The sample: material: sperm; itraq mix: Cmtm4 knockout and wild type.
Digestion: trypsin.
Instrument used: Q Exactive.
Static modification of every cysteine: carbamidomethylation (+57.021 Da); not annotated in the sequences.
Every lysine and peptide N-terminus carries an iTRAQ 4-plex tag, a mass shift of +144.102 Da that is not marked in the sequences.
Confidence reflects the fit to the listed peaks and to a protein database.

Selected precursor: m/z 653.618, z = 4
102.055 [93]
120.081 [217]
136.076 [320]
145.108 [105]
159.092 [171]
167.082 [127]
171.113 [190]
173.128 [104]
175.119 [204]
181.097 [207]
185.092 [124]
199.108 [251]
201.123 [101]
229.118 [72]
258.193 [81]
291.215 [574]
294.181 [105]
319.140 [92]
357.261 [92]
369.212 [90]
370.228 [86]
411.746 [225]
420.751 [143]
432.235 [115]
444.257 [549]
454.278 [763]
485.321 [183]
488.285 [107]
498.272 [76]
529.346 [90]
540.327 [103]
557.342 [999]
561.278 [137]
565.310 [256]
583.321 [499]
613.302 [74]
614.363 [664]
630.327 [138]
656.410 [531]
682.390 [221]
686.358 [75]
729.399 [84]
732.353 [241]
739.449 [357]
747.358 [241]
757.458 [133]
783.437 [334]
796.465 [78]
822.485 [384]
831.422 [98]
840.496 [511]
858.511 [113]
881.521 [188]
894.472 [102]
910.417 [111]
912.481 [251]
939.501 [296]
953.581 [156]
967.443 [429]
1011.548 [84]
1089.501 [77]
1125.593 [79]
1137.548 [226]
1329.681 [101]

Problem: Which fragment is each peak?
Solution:
- 291.22: y1 +K
- 454.28: y2 +Y
- 583.32: y3 +E
- 682.39: y4 +V
- 783.44: y5 +T
- 912.48: y6 +E
- 1011.55: y7 +V
- 1125.59: y8 +N
- 1329.68: y10 +GF
- 258.19: b1 +L
- 444.26: b3 +GE
- 557.34: b4 +I
- 656.41: b5 +V
- 757.46: b6 +T
- 858.51: b7 +T
- 565.31: y3-H2O
- 894.47: y6-H2O
- 739.45: b6-H2O
- 840.50: b7-H2O
- 953.58: b8-H2O
- 529.35: a4
- 171.11: int IG
- 173.13: int VT-CO
- 181.10: int PT-H2O
- 199.11: int PT
- 201.12: int VT
- 229.12: int VE
- 319.14: int GFN
- 369.21: int PTIG
- 630.33: int PTIGFN
- 102.06: imm E
- 120.08: imm F
- 136.08: imm Y
- 145.11: tag ion

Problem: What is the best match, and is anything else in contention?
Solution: LGEIVTTIPTIGFNVETVEYK (0.99)

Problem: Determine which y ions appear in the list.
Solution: y1, y2, y3, y4, y5, y6, y7, y8 and y10.

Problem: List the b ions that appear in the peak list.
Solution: b1, b3, b4, b5, b6 and b7.

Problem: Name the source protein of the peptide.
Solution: ADP-ribosylation factor 1 (Arf1, P84078), residues 39 to 59 (other genes whose proteins hold it: 4).